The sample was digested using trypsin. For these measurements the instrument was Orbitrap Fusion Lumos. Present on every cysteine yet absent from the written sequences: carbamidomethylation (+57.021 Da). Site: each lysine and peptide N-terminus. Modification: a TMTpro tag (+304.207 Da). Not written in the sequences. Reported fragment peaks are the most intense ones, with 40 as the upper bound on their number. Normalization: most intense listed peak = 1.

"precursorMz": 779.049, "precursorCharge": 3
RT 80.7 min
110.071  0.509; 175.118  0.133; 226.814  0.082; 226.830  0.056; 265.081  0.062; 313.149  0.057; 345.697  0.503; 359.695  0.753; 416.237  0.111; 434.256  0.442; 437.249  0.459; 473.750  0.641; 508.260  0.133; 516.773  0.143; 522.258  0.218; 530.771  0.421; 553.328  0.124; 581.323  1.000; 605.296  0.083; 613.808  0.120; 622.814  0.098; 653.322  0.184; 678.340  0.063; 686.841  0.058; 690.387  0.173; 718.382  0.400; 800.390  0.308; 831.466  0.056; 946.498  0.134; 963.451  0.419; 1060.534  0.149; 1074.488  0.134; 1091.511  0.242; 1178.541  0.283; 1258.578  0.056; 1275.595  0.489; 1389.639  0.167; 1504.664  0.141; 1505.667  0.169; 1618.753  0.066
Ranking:
- EFHLDNPSQYFTDYVR (prob. 0.99)
Mods: only the fixed ones; Elemental formula: C101[13C]7H152N24[15N]2O32; Calculated mass: 2334.1242 Da; Intensity explained: 88%; Bonds covered: 13 of 15; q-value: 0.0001; Precursor neutral mass: 2334.125 Da; Order not fixed by the main ion series: T12-D13, Y14-V15
Annotated peaks:
175.12	y1
437.25	y3
653.32	y5
800.39	y6
963.45	y7
1091.51	y8
1178.54	y9
1275.60	y10
1389.64	y11
1504.66	y12
434.26	b1
581.32	b2
718.38	b3
359.70	b3^2
831.47	b4
416.24	b4^2
946.50	b5
473.75	b5^2
1060.53	b6
530.77	b6^2
622.81	b8^2
686.84	b9^2
1074.49	y8-NH3
1258.58	y10-NH3
522.26	b6-NH3^2
613.81	b8-H2O^2
553.33	a2
690.39	a3
313.15	int. PSQ
110.07	immonium H
1505.67	y12 M+1